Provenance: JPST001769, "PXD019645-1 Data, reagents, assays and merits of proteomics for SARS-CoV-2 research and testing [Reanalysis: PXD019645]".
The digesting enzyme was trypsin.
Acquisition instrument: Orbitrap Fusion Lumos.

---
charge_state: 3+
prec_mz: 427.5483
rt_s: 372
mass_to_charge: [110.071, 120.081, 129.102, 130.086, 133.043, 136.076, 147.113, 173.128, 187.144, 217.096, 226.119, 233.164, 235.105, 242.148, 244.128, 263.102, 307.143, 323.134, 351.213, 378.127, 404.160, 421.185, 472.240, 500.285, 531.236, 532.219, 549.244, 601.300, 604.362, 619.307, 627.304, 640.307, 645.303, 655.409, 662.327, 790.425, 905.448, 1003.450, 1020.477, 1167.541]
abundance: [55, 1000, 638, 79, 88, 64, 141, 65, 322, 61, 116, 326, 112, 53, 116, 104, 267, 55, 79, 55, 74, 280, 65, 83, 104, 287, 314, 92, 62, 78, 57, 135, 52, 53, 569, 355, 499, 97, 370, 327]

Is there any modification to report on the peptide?
Affirmative: carbamidomethylation on C9.

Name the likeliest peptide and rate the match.
LFDDKLQNC(cam)K (prob. 0.99)

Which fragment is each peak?
mz,ion
120.081,imm. F
129.102,y(1)-H2O
130.086,y(1)-NH3
133.043,imm. C(cam)
147.113,y(1)
233.164,a(2)
235.105,int FD-CO
242.148,int LQ
244.128,int DK
263.102,int FD
307.143,y(2)
378.127,int FDD
404.160,y(3)-NH3
421.185,y(3)
472.240,int DDKL
531.236,y(4)-H2O
532.219,y(4)-NH3
549.244,y(4)
601.300,b(5)-H2O
619.307,b(5)
645.303,y(5)-NH3
662.327,y(5)
790.425,y(6)
905.448,y(7)
1003.450,y(8)-NH3
1020.477,y(8)
1167.541,y(9)

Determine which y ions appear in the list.
y1, y2, y3, y4, y5, y6, y7, y8 and y9.

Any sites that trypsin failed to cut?
Yes; the enzyme missed 1, after K5.